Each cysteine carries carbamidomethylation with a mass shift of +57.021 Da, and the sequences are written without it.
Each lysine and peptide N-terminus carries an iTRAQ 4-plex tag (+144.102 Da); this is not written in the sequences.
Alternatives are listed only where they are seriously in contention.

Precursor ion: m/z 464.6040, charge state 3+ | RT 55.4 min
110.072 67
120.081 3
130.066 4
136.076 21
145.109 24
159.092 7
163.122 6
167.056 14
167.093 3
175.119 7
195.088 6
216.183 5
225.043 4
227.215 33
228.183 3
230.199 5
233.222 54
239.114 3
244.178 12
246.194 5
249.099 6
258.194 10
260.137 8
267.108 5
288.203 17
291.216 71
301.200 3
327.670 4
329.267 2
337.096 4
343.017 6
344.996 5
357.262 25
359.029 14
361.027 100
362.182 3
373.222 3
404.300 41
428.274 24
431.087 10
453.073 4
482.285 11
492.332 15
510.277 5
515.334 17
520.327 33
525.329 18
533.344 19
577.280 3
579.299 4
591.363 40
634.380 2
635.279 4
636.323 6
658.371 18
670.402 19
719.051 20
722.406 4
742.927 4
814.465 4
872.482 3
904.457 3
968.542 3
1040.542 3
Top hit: VLYAMHELK (0.99)
Molecular formula: C59[13C]6H106N14[15N]2O15S; Bonds covered: 8 of 8; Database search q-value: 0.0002
Peak identities:
110.072 67 imm(H)
120.081 3 ?
130.066 4 ?
136.076 21 imm(Y)
145.109 24 intact tag
159.092 7 ?
163.122 6 ?
167.056 14 ?
167.093 3 ?
175.119 7 ?
195.088 6 ?
216.183 5 a1
225.043 4 ?
227.215 33 ?
228.183 3 ?
230.199 5 ?
233.222 54 ?
239.114 3 HE-CO internal
244.178 12 b1
246.194 5 ?
249.099 6 HE-H2O internal
258.194 10 ?
260.137 8 ?
267.108 5 HE internal
288.203 17 ?
291.216 71 y1
301.200 3 ?
327.670 4 ?
329.267 2 a2
337.096 4 ?
343.017 6 ?
344.996 5 ?
357.262 25 b2
359.029 14 ?
361.027 100 ?
362.182 3 ?
373.222 3 ?
404.300 41 y2
428.274 24 ?
431.087 10 ?
453.073 4 ?
482.285 11 ?
492.332 15 a3
510.277 5 ?
515.334 17 y3-H2O
520.327 33 b3
525.329 18 ?
533.344 19 y3
577.280 3 ?
579.299 4 ?
591.363 40 b4
634.380 2 ?
635.279 4 ?
636.323 6 ?
658.371 18 ?
670.402 19 y4
719.051 20 ?
722.406 4 b5
742.927 4 ?
814.465 4 ?
872.482 3 y6
904.457 3 ?
968.542 3 ?
1040.542 3 ?

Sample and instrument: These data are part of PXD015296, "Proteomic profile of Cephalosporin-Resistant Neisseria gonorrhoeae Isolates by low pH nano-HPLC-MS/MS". The sample was prepared from Neisseria gonorrhoeae. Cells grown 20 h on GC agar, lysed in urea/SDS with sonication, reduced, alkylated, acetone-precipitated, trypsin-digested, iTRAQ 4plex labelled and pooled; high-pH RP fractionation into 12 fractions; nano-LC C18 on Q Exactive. Recorded for this sample: material: cells; medium: GC agar; time: 20 h growth; extract: whole-cell lysate, tryptic peptides; itraq channels: reference strain ATCC 49226 (114) and three cephalosporin-resistant clinical isolates (115, 116, 117). Digestion of the proteins employed trypsin. Spectrometer: Q Exactive.